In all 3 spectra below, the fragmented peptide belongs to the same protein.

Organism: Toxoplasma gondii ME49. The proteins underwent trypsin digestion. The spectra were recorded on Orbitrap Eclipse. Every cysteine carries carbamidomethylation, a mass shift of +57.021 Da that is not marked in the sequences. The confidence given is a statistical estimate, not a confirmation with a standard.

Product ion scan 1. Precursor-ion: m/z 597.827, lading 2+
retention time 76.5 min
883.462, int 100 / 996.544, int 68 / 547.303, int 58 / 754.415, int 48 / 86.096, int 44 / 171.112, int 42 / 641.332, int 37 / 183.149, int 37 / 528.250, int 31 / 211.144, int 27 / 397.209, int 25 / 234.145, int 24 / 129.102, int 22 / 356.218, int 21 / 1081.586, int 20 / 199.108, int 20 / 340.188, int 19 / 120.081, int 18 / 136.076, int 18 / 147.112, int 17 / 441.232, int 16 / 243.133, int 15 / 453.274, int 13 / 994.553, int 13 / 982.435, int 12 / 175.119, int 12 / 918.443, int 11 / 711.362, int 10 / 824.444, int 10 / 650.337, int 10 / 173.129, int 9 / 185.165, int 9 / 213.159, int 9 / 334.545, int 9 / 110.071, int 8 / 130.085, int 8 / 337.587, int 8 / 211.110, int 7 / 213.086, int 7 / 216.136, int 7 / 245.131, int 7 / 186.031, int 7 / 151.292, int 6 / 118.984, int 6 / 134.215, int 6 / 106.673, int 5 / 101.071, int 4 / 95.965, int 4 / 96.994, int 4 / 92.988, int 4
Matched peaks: 86.096 imm. L/I, 129.102 y(1)-18, 130.085 y(1)-17, 136.076 imm. Y, 147.112 y(1), 171.112 a(2), 183.149 internal PL-28, 199.108 b(2), 211.144 internal PL, 216.136 y(2)-18, 234.145 y(2), 243.133 internal LE, 245.131 internal IM, 340.188 internal PLE, 356.218 internal LEI, 397.209 y(3), 441.232 b(4), 453.274 internal PLEI, 528.250 y(4), 547.303 y(9)^2, 641.332 y(5), 754.415 y(6), 883.462 y(7), 996.544 y(8)
Proposed peptides:
1. TPLEIIMYSK - very strong, 99%

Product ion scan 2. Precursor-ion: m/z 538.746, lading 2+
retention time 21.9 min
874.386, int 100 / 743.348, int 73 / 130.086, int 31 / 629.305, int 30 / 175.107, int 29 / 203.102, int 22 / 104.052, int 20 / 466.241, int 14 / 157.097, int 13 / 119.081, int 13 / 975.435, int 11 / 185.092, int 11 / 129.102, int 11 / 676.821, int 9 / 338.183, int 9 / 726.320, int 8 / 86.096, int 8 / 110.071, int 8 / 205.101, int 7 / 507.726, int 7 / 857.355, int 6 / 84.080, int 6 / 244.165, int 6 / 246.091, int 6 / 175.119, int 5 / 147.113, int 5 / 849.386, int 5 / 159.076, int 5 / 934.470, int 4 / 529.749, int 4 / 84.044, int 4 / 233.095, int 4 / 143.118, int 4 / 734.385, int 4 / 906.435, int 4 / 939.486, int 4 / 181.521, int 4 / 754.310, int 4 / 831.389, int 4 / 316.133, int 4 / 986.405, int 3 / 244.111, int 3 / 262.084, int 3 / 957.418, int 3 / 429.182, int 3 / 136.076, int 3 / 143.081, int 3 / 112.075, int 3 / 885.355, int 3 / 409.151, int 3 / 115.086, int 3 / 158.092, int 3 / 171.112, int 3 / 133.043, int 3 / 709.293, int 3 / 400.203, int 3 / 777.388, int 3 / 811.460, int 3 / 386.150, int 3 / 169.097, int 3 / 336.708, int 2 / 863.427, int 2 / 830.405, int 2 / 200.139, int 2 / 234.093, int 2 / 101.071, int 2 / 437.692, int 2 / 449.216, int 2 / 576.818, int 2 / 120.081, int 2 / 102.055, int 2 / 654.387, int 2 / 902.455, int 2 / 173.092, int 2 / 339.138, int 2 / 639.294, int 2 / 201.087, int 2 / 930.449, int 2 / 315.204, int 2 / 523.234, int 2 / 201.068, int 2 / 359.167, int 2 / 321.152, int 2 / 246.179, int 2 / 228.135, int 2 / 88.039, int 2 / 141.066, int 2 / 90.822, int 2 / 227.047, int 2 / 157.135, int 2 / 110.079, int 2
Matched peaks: 84.044 imm. Q-17, 101.071 imm. Q, 104.052 imm. M, 136.076 imm. Y, 158.092 y(1)-17, 175.107 a(2), 175.119 y(1), 185.092 b(2)-18, 203.102 b(2), 205.101 internal TM-28, 233.095 internal TM, 246.091 internal MN, 316.133 b(3)-18, 321.152 y(2)-17, 338.183 y(2), 409.151 internal MNY, 429.182 y(6)-17^2, 449.216 y(3)-17, 466.241 y(3), 629.305 y(4), 726.320 y(5)-17, 743.348 y(5), 857.355 y(6)-17, 874.386 y(6), 957.418 y(7)-18, 975.435 y(7)
Proposed peptides:
1. TTMNYQYR - very strong, 99%

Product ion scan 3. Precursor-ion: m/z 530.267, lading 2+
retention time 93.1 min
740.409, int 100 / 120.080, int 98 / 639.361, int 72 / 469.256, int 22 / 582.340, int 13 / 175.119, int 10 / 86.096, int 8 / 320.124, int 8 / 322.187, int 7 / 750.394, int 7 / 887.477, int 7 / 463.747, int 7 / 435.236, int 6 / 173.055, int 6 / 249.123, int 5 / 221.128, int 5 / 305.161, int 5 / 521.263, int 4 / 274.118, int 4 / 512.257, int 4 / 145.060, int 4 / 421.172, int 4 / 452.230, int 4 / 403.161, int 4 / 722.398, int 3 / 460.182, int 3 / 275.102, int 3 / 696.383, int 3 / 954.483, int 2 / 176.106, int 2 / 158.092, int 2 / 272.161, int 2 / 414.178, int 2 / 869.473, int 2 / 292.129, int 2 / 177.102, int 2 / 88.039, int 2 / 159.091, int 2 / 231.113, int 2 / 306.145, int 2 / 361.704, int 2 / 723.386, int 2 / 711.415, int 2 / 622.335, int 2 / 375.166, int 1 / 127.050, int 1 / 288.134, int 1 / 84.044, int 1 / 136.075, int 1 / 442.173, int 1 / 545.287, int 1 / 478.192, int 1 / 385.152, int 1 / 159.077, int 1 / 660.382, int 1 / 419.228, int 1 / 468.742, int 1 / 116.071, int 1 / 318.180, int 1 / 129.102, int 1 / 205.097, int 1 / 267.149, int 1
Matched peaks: 86.096 imm. L/I, 88.039 a(1), 120.080 imm. F, 145.060 a(2), 158.092 y(1)-17, 159.077 internal TG, 173.055 b(2), 175.119 y(1), 177.102 internal GF-28, 205.097 internal GF, 221.128 internal FT-28, 231.113 internal FT-18, 249.123 internal FT, 272.161 internal TGL, 288.134 internal GFT-18, 292.129 a(3), 305.161 y(2)-17, 306.145 internal GFT, 318.180 internal GLF, 320.124 b(3), 322.187 y(2), 361.704 y(6)-18^2, 403.161 b(4)-18, 419.228 internal FTGL, 421.172 b(4), 435.236 y(7)-18^2, 452.230 y(3)-17, 460.182 b(5)-18, 463.747 y(8)-18^2, 469.256 y(3), 478.192 b(5), 521.263 prec-18^2, 582.340 y(4), 622.335 y(5)-17, 639.361 y(5), 722.398 y(6)-18, 723.386 y(6)-17, 740.409 y(6), 869.473 y(7)-18, 887.477 y(7)
Proposed peptides:
1. DGFTGLFFR - very strong, 99%

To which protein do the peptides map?
MC family transporter, putative (TGME49_208790, A0A125YYK4).

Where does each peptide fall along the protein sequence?
TPLEIIMYSK (30-39), TTMNYQYR (65-72), DGFTGLFFR (271-279).

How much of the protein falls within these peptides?
Coverage: 27 of 310 residues, 9%.